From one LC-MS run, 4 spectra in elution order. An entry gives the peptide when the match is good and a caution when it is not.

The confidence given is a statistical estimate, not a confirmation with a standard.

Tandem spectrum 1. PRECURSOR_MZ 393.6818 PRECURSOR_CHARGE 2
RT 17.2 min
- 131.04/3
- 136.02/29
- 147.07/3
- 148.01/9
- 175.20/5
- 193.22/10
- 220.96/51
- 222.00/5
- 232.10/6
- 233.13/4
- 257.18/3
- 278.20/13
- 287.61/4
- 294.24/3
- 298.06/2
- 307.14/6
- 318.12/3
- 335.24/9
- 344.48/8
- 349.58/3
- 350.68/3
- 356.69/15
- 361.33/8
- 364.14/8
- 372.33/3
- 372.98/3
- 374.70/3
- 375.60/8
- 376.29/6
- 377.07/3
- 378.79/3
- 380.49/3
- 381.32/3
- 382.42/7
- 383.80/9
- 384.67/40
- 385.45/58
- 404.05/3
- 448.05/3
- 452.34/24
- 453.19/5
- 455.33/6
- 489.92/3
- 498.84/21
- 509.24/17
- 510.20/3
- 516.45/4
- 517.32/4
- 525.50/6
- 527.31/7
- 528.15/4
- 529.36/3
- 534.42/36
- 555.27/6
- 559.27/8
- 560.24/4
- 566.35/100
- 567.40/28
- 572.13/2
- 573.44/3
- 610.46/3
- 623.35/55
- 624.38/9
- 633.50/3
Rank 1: YGGGGYGR - probable
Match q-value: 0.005; Protein's organism: Homo sapiens
Peak identities: {"y1+": 175.20, "y4+": 452.34, "y5+": 509.24, "y6+": 566.35, "y7+": 623.35, "b3+": 278.20, "b4+": 335.24, "b6+": 555.27, "a2+": 193.22, "parent-H2O++": 384.67, "y4+ iso1": 453.19, "y5+ iso1": 510.20, "y6+ iso1": 567.40, "y7+ iso1": 624.38}

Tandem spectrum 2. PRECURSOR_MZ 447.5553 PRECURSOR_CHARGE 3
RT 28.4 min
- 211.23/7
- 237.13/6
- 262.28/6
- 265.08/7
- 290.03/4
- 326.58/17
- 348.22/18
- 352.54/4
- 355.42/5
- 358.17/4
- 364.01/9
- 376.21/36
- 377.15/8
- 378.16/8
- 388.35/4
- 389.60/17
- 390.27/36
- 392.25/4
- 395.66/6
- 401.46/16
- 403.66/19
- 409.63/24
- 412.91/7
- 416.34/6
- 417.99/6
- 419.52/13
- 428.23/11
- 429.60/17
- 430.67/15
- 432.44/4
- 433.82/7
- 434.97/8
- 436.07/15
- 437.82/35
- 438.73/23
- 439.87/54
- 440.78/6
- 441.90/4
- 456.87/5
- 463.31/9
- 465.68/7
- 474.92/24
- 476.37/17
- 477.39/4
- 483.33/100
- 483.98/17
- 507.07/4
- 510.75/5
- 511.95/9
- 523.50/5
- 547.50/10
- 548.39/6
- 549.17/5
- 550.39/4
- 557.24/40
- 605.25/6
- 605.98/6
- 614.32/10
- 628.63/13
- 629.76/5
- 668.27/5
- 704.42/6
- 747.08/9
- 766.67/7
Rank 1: MDKVC[+71.0371]AVFGGSR - probable
Protein's organism: Homo sapiens
Peak identities: {"y4+": 376.21, "y9++": 483.98, "b7++": 409.63, "b8++": 483.33, "b9++": 511.95, "y4+ iso1": 377.15}

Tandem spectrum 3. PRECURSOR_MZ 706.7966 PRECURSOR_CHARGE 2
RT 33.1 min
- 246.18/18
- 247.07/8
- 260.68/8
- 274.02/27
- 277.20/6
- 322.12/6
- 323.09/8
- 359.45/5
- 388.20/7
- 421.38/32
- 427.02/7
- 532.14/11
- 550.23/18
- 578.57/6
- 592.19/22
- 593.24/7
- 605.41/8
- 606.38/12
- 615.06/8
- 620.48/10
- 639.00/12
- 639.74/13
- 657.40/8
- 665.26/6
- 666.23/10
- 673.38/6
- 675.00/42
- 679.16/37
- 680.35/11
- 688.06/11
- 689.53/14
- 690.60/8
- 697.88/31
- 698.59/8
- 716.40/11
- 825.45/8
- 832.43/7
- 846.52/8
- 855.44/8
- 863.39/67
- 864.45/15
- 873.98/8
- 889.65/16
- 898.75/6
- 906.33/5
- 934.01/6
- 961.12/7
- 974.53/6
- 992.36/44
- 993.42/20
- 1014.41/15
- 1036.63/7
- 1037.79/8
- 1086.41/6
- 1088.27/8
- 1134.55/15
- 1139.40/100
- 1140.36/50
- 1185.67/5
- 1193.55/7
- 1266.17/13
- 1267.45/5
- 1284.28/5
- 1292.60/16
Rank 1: C[+71.0371]VFEM[+15.9949]PNENDK - probable
Protein's organism: Homo sapiens
Peak identities: {"y6+": 716.40, "y7+": 863.39, "y8+": 992.36, "y9+": 1139.40, "b2+": 274.02, "b3+": 421.38, "b4+": 550.23, "y8-H2O+": 974.53, "b4-H2O+": 532.14, "b5-H2O+": 679.16, "a2+": 246.18, "parent-H2O++": 697.88, "b5-H2O+ iso1": 680.35, "y7+ iso1": 864.45, "y8+ iso1": 993.42, "y9+ iso1": 1140.36}

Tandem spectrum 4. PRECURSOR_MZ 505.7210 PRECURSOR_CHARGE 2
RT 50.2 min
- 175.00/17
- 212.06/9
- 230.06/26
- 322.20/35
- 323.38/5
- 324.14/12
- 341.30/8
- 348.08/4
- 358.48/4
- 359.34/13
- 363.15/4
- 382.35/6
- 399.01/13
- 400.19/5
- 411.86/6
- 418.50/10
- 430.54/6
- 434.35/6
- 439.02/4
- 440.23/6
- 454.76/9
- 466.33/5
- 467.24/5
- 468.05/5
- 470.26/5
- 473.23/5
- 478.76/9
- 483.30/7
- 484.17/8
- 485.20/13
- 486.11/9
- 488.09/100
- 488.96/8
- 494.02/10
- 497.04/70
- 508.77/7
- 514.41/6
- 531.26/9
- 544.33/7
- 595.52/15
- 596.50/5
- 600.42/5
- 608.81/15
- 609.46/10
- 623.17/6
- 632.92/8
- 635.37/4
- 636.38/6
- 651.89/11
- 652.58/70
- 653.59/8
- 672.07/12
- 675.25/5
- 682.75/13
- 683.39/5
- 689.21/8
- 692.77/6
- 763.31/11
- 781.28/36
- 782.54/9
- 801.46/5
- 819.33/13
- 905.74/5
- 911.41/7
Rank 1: DNEGSWFR - likely
Peak identities: {"y1+": 175.00, "y2+": 322.20, "y4+": 595.52, "y5+": 652.58, "y6+": 781.28, "b2+": 230.06, "b3+": 359.34, "b6+": 689.21, "y5-NH3+": 635.37, "y6-H2O+": 763.31, "b2-H2O+": 212.06, "b4-NH3+": 399.01, "b5-H2O+": 485.20, "b7-NH3+": 819.33, "parent-H2O++": 497.04, "b4-NH3+ iso1": 400.19, "y4+ iso1": 596.50, "y5+ iso1": 653.59}

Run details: Biological source: Homo sapiens. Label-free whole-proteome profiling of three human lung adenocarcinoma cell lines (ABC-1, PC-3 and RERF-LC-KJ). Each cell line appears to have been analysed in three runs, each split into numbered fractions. Recorded for this sample: strain: RERF-LC-KJ; material: cells; health: lung adenocarcinoma. Protease used: trypsin. The fragmentation method was CID, and the measurements were made on LTQ Orbitrap. Low-resolution MS/MS; allow 0.5 m/z on fragment masses.